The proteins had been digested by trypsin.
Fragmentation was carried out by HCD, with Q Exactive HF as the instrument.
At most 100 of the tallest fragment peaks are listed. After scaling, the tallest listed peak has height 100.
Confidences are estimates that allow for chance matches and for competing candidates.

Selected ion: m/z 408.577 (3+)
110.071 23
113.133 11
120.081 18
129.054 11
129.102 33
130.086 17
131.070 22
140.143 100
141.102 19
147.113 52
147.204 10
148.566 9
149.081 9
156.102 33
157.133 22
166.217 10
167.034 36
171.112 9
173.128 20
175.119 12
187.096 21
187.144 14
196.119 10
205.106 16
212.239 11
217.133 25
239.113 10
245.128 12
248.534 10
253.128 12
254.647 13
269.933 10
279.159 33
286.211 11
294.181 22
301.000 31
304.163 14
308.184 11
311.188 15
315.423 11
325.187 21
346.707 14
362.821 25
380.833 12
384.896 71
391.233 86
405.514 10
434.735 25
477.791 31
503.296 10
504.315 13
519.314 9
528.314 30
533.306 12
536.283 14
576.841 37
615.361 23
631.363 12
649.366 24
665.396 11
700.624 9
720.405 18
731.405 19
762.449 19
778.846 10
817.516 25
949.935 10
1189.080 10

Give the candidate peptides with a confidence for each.
APTHK[Lactyl]LLPFK - very likely, 90%

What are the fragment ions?
ion	m/z
immonium H	110.071
immonium F	120.081
y1-H2O	129.102
y1-NH3	130.086
a2	141.102
y1	147.113
y3++	196.119
y2	294.181
b5++	304.163
y9+++	384.896
y3	391.233
y7++	477.791
y4	504.315
y8-H2O++	519.314
y8++	528.314
internal PTHK[Lactyl]	536.283
y9++	576.841
internal PTHK[Lactyl]L	649.366
b6	720.405
internal PTHK[Lactyl]LL	762.449
y6	817.516